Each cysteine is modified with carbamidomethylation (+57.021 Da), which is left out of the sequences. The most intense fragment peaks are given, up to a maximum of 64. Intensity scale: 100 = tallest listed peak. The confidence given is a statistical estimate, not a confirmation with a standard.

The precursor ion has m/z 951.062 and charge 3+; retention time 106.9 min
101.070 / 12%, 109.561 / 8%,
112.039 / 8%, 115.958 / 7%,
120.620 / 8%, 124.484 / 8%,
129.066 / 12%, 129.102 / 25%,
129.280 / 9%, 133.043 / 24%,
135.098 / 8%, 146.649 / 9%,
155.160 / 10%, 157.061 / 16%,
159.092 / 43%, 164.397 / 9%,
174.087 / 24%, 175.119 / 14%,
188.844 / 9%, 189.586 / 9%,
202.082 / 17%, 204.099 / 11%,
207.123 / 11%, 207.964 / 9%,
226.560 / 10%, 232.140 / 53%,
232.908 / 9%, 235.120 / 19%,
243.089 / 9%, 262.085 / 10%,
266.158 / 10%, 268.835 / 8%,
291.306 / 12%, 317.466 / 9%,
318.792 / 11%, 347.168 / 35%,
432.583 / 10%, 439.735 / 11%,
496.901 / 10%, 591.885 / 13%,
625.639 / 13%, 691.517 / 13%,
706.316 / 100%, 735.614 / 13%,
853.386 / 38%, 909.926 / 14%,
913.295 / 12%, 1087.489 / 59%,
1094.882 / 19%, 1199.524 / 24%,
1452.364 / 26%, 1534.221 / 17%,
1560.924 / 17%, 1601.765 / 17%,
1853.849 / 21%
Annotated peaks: 175.12 y1 +R, 232.14 y2 +G, 347.17 y3 +D, 174.09 y3++, 706.32 y6 +PFD, 853.39 y7 +F, 1087.49 y9 +PH, 202.08 b2 +NS, 207.12 internal PH-CO, 235.12 internal PH, 262.09 internal CT, 101.07 Imm-Q, 133.04 Imm-C(cam), 159.09 Imm-W
Putative IDs:
  NSCTGGDWQDEEKEQPHFPFDDGR (strong)
Mods: only the fixed ones; Calculated mass: 2850.1576 Da; Explained intensity: 48%; Bond coverage: 7 of 23; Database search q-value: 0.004; Source protein: Galectin domain-containing protein (MGAL_10B059575, A0A8B6H8S0); Protein positions: 70-93; Observed mass: 2850.164 Da

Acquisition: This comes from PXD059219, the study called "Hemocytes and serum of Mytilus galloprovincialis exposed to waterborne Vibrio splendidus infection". Derived from Mytilus galloprovincialis. Experimental condition: run type: fraction series; material: hemocytes; tmt mix: 5 control and 5 Vibrio splendidus infected pools; fraction: high pH fraction 1. Proteins were proteolysed with trypsin. What were the spectra measured on? LTQ Orbitrap Elite.